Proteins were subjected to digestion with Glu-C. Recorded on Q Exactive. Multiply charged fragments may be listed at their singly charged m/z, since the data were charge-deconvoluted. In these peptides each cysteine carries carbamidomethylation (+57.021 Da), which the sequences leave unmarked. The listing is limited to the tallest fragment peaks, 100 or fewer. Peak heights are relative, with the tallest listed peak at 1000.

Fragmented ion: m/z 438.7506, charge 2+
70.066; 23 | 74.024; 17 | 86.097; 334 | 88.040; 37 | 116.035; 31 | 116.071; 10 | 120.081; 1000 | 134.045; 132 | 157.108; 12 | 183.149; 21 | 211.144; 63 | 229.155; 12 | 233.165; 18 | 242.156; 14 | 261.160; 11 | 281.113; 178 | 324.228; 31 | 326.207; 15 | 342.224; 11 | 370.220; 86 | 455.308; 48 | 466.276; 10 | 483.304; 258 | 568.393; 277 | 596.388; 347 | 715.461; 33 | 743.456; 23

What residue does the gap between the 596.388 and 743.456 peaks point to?
Taking the difference yields 147.068, in agreement with phenylalanine (F), residue mass 147.068.

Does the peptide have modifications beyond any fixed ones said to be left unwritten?
No reportable modification.

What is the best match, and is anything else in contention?
#1 RNVLIFD - 95%

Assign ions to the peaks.
86.10 → immonium L/I
88.04 → immonium D
116.04 → y1-H2O
120.08 → immonium F
134.05 → y1
233.17 → int. IF-CO
242.16 → b4 2+
261.16 → int. IF
281.11 → y2
342.22 → a3
370.22 → b3
455.31 → a4
466.28 → b4-NH3
483.30 → b4
568.39 → a5
596.39 → b5
715.46 → a6
743.46 → b6

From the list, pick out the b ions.
b3, b4, b5 and b6.

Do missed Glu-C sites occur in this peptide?
The peptide contains none.